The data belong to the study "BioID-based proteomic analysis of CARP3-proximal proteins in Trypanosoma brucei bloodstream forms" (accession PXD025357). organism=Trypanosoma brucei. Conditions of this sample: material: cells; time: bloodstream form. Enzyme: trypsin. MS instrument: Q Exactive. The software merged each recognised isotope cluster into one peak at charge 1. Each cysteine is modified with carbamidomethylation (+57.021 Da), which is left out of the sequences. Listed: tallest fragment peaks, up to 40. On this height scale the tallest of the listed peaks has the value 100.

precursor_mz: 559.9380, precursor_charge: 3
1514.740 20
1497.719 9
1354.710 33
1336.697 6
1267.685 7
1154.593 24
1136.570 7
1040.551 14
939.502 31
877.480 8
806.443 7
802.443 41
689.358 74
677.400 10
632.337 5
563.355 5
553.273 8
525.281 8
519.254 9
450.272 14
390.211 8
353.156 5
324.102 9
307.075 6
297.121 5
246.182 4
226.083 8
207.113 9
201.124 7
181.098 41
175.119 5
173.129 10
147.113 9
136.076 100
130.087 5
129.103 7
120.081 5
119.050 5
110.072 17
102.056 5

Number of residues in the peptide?
Length: 14 residues.

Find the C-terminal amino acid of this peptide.
Arginine [R].

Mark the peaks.
- 175.12: y1
- 390.21: y3
- 519.25: y4
- 632.34: y5
- 689.36: y6
- 802.44: y7
- 939.50: y8
- 1040.55: y9
- 1154.59: y10
- 1267.69: y11
- 1354.71: y12
- 1514.74: y13
- 324.10: b2
- 1336.70: y12-H2O
- 1497.72: y13-NH3
- 173.13: internal-SI-CO
- 201.12: internal-SI
- 353.16: internal-NTH
- 102.06: immonium E
- 110.07: immonium H
- 136.08: immonium Y

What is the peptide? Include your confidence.
  YCSINTHIGIEQSR (confidence 0.99)

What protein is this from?
Casein kinase I isoform 2 (CK1.2, B9VVJ6), residues 184 to 197; the same sequence is also encoded elsewhere (other genes: 1).